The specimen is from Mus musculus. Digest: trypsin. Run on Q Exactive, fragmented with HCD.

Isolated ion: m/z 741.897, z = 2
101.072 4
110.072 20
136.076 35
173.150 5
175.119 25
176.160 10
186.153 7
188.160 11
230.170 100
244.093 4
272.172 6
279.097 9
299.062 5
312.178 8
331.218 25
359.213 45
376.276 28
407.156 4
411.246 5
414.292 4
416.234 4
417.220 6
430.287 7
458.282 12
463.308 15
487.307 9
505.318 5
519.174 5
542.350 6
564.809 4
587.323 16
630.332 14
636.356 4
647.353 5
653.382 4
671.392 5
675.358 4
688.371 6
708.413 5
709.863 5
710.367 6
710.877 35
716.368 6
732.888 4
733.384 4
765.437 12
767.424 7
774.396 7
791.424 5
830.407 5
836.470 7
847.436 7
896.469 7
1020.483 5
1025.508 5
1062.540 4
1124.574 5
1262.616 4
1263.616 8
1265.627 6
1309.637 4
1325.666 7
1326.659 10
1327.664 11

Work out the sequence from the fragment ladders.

The precursor appears at m/z 741.897 with charge 2+; its neutral mass is 1481.779 Da.

y ladder, read from the C-terminal end, beginning with water plus a proton (19.018):
y1 376.276: +357.258 = K(+229.16)
y2 463.308: +87.032 = S
y3 653.382: +190.074 = W(+3.99)
y4 767.424: +114.042 = N
y5 896.469: +129.045 = E
y6 1025.508: +129.039 = E
y7 1124.574: +99.066 = V
Spacing between the final y ion and MH+: 358.21 = E with the terminal +229.16

b series, N-terminal residue first, counted from a proton (1.007):
b1 359.213: +358.206 = E with the terminal +229.16
b2 458.282: +99.069 = V
b3 587.323: +129.041 = E
b4 716.368: +129.045 = E
b5 830.407: +114.039 = N
b6 1020.483: +190.076 = W(+3.99)
Last b ion to whole peptide (MH+, less water): 444.29 = perhaps K(+229.16) + S (order unknown)

The matching sequence is (+229.16)-EVEENW(+3.99)SK(+229.16), which has a calculated mass of 1481.777 Da.

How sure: probable
Identified fragments: 230.170 cleaved tag, 331.218 a1, 359.213 b1, 376.276 y1, 430.287 a2, 458.282 b2, 463.308 y2, 587.323 b3, 636.356 y3-NH3, 653.382 y3, 688.371 a4, 716.368 b4, 732.888 p-H2O++, 733.384 p-NH3++, 767.424 y4, 830.407 b5, 896.469 y5, 1020.483 b6, 1025.508 y6, 1124.574 y7